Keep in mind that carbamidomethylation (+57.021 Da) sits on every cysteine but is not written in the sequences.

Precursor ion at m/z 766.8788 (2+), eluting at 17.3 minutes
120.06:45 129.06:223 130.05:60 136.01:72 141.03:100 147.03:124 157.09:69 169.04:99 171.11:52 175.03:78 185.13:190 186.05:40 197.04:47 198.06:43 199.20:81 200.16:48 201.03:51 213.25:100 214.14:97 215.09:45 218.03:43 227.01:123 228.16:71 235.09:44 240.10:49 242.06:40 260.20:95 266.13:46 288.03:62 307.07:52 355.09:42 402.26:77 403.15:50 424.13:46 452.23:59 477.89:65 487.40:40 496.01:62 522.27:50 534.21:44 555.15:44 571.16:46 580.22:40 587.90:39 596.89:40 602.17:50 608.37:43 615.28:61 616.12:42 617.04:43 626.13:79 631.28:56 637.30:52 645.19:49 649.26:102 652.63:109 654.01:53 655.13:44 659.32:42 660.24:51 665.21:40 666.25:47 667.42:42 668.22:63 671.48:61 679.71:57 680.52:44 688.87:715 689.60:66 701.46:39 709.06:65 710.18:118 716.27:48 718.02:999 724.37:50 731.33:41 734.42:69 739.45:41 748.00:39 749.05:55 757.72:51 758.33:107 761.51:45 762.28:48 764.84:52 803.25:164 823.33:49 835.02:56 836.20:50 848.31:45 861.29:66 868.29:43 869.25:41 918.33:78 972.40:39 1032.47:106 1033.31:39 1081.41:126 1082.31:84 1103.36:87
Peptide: IVGCANDSSNLNLR
Estimated confidence: 0.90
Calculated mass: 1531.7413 Da
Precursor mass error: +1.1 ppm
Cleavages seen: 9 of 13
Residues the ladder does not order: G3-C4, S9-N12
Identified fragments:
175.03 → y1
185.13 → a2
213.25 → b2
242.06 → a3
288.03 → y2
615.28 → b6
710.18 → y13^2+
716.27 → y6
803.25 → y7
918.33 → y8
1032.47 → y9
1033.31 → y9 13C
1103.36 → y10

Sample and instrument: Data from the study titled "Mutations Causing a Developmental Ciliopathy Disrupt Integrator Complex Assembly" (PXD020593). Species in the dataset: Drosophila melanogaster and Homo sapiens. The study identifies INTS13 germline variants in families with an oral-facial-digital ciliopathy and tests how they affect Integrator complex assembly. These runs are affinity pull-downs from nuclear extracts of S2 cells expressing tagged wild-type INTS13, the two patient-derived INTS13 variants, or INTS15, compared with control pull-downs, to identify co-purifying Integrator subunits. Experimental condition: strain: S2. Cleavage enzyme: trypsin. Acquired on Orbitrap Fusion. Low-resolution MS/MS; allow 0.5 m/z on fragment masses.